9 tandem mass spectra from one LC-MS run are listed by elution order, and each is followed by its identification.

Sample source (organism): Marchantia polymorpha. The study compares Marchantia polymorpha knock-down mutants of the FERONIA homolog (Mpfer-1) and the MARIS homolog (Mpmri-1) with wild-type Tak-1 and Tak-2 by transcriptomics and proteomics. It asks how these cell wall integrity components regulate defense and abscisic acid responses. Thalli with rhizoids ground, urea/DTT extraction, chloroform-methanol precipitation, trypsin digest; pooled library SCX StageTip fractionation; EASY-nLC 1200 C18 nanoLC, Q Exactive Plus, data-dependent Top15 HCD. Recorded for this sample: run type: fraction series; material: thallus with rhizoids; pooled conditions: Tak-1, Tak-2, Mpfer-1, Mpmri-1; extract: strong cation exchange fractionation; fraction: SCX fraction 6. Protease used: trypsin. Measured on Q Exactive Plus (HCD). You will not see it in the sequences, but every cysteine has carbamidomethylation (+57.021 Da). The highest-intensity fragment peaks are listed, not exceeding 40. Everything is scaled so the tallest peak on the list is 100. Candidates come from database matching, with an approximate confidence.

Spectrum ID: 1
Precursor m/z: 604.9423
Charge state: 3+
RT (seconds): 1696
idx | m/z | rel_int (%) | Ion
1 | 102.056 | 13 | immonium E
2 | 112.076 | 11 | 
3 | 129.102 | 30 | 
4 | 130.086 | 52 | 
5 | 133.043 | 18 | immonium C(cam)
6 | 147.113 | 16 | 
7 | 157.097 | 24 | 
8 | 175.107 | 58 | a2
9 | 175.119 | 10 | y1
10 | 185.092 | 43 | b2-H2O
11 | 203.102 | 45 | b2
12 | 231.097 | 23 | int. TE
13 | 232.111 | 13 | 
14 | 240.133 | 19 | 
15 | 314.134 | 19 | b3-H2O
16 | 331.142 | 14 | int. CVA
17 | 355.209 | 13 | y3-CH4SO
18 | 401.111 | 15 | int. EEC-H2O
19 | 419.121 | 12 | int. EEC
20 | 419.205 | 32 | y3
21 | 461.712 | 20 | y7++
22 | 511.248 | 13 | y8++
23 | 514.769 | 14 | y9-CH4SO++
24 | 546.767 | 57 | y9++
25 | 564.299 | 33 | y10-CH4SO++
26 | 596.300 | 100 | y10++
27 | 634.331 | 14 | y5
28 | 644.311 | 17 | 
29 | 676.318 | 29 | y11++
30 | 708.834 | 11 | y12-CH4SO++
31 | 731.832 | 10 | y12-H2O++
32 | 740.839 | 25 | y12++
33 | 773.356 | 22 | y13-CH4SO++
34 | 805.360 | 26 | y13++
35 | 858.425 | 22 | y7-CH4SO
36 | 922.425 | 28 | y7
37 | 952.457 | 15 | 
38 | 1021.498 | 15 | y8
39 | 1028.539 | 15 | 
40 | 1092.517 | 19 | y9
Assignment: TTEECVAVCQSKPM(+15.99)R isolated at M+1 (95%)
Cleavages seen: 10 of 14; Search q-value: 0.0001; Observed mass: 1811.805 Da (M+1 peak)

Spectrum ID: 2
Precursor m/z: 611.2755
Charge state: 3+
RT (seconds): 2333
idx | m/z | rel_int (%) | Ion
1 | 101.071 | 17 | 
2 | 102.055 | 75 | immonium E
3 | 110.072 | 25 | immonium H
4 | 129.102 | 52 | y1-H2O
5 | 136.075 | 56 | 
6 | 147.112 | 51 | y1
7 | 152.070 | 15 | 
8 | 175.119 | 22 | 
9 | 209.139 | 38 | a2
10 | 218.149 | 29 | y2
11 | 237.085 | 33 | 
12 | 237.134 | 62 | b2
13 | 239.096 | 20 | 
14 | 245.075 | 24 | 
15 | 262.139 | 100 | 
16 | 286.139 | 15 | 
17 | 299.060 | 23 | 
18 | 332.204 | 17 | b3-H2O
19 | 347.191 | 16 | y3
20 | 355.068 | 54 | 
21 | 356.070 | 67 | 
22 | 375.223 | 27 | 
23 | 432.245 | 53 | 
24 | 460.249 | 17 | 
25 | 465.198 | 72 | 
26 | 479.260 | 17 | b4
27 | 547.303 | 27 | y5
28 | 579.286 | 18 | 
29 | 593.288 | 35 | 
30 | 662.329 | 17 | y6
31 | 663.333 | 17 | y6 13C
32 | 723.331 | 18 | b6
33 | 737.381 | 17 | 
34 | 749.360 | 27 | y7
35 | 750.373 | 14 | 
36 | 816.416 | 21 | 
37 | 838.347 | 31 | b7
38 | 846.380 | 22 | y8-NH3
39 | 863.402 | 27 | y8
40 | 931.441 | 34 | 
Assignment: HVLEDEDENSDSLEAK isolated at M+2 (99%)
Cleavages seen: 11 of 15; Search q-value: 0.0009; Observed mass: 1830.805 Da (M+2 peak)

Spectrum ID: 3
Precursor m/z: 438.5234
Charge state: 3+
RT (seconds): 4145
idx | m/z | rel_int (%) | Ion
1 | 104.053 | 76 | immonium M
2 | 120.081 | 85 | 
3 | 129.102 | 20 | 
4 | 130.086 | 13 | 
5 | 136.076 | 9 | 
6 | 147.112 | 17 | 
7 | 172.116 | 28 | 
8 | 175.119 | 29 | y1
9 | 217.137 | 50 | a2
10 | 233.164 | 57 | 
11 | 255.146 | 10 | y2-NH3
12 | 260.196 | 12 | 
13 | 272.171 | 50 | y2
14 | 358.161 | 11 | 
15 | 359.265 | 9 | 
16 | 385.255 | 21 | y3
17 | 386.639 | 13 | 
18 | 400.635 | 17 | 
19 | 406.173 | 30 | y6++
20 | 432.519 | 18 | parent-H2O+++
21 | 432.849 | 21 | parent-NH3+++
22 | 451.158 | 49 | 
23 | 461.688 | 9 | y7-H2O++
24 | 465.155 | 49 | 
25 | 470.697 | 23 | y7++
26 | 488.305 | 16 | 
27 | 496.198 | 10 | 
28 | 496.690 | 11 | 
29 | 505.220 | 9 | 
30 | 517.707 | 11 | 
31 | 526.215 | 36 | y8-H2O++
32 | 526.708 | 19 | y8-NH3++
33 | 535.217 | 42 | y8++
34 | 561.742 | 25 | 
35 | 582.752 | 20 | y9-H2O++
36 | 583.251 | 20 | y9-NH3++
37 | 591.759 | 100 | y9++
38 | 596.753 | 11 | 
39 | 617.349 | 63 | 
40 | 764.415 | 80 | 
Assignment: MLEEMQEIPR plus a calcium ion in place of two protons (+37.947 Da), site not determined (90%)
Observed mass: 1312.548 Da

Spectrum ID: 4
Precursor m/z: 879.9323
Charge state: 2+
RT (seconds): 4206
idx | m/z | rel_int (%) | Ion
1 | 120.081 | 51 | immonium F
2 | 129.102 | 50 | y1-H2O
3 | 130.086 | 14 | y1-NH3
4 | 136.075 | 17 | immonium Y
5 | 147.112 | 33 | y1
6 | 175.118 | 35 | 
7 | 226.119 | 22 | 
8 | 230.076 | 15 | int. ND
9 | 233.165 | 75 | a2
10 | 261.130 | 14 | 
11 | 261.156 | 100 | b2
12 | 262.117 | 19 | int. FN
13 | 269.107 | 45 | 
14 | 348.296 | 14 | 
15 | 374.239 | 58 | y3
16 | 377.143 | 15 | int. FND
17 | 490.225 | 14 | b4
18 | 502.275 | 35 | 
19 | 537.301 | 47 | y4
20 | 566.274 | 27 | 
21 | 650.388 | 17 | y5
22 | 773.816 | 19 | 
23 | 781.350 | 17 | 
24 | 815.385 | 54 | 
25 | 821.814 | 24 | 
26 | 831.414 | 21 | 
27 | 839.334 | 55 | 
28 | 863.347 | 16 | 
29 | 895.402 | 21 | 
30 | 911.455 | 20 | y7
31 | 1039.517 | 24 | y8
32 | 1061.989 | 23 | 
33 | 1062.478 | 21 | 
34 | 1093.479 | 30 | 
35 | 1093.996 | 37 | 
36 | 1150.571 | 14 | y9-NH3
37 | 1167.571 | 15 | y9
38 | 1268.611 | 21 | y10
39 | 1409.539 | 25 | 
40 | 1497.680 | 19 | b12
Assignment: LFNDTQQNM(+15.99)LYLNK isolated at M+1 (99%)
Cleavages seen: 10 of 13; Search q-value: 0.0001; Observed mass: 1757.850 Da (M+1 peak)

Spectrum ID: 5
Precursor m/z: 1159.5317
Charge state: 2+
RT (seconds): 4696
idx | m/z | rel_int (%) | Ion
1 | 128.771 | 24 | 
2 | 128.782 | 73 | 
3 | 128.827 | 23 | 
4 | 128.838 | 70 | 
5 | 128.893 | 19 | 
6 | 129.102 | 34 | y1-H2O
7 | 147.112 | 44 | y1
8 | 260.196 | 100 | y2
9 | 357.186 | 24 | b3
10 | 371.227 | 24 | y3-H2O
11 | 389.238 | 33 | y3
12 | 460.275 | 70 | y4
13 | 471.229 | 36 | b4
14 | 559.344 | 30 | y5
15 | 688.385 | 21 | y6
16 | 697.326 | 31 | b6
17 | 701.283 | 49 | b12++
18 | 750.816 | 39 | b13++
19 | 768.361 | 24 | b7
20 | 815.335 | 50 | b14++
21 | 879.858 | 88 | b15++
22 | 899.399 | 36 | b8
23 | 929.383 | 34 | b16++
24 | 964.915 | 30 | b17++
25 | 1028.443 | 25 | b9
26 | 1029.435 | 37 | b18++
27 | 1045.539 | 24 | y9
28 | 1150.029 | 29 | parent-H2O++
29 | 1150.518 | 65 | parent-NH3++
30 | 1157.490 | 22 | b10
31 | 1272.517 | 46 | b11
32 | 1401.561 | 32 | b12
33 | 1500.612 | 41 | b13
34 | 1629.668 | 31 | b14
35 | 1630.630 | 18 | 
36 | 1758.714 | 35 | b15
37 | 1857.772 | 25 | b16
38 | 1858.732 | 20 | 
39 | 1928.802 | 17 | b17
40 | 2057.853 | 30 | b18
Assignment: RAENPEAMEEDEVEEVAEIK isolated at M+1 (99%)
Cleavages seen: 16 of 19; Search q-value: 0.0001; Observed mass: 2317.049 Da (M+1 peak)

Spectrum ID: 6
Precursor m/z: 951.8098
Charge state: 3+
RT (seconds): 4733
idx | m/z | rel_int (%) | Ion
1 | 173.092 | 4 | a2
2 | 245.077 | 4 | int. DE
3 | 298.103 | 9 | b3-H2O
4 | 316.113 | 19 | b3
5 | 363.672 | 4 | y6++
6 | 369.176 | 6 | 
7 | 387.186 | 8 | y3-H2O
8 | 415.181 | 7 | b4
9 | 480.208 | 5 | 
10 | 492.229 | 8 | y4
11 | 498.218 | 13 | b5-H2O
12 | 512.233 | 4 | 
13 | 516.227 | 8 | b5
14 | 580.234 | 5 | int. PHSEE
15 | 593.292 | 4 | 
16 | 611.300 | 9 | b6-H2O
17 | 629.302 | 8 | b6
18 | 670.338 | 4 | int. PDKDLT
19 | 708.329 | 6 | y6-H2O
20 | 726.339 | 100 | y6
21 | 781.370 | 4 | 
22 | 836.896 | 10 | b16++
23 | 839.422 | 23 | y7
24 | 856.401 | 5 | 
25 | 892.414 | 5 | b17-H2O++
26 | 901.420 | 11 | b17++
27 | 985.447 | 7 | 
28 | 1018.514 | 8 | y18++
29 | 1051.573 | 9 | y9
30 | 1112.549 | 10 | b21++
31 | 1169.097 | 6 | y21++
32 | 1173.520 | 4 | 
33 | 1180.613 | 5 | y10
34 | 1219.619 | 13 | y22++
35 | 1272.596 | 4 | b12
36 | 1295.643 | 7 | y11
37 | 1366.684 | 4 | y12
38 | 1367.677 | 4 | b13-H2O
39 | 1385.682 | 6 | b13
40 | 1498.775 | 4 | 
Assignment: EADVTISTPDKDLTADEVLIPHSEEK isolated at M+1 (99%)
Cleavages seen: 15 of 25; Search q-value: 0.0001; Observed mass: 2852.408 Da (M+1 peak)

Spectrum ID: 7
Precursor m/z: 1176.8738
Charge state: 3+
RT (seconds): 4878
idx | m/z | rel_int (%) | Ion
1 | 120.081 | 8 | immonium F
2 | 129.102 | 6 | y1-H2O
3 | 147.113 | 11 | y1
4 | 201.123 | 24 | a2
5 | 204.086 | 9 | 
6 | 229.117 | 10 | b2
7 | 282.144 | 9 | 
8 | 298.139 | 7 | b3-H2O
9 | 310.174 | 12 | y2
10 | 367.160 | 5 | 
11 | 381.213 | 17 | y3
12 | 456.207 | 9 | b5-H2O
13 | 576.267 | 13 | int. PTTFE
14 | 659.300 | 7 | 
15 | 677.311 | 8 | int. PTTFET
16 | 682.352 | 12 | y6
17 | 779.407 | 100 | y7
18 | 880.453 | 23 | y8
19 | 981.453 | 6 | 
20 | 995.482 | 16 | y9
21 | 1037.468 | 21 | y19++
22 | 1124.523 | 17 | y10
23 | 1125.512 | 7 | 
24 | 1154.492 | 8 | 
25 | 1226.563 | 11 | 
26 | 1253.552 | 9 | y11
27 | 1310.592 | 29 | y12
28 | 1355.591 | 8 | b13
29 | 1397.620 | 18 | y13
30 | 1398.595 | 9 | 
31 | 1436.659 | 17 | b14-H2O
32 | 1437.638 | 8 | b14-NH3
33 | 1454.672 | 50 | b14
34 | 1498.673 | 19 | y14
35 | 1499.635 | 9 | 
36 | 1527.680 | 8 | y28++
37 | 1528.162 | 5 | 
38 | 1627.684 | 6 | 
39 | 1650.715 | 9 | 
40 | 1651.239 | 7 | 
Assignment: EVSSASSDVIQHDVPTTFETSGEEDTPPGFAYK isolated at M+1 (99%)
Cleavages seen: 16 of 32; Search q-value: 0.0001; Observed mass: 3527.600 Da (M+1 peak)

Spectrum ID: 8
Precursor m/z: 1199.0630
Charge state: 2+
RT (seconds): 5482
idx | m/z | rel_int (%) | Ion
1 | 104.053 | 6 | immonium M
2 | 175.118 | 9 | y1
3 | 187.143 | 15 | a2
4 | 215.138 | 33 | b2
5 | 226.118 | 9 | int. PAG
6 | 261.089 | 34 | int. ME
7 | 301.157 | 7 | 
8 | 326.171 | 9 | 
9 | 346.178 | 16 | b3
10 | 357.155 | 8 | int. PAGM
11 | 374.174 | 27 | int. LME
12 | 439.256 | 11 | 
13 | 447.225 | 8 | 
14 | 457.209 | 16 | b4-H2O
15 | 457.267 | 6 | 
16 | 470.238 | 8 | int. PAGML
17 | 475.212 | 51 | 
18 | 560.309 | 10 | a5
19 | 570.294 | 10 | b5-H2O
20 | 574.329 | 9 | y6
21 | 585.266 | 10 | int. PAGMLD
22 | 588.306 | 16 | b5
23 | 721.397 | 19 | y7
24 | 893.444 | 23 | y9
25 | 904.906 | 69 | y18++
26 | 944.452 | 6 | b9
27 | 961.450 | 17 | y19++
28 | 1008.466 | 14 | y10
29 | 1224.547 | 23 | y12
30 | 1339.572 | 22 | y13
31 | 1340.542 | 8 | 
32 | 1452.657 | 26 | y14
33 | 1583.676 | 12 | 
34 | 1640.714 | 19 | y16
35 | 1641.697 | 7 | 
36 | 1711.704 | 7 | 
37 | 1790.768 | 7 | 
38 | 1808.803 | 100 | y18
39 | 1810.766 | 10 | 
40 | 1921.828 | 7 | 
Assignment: TLMELPAGMLDSEDGDFVGTAAR isolated at M+1 (99%)
Cleavages seen: 13 of 22; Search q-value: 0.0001; Observed mass: 2396.111 Da (M+1 peak)

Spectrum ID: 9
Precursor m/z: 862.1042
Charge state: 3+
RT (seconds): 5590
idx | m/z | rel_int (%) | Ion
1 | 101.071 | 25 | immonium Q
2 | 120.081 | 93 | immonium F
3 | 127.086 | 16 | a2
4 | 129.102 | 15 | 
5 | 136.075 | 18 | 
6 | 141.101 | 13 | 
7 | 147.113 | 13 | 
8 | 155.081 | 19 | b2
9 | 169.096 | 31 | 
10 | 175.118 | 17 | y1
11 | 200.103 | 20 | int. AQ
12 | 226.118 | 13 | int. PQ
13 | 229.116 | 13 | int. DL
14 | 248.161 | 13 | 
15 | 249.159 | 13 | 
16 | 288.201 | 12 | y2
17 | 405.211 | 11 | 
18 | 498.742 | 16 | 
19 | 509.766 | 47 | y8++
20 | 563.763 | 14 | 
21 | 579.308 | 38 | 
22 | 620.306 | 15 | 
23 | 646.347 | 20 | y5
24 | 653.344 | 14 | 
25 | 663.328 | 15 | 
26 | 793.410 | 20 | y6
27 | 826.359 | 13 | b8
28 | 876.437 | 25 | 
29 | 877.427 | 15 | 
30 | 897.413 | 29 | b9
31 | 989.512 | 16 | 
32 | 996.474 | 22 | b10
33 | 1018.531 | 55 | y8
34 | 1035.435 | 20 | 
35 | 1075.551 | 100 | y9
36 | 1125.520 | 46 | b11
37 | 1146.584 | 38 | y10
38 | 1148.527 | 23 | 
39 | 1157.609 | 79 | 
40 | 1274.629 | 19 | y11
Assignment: GPPVCSDLAVELAQAGPQFTQELR isolated at M+1 (99%)
Cleavages seen: 13 of 23; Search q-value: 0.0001; Observed mass: 2583.291 Da (M+1 peak)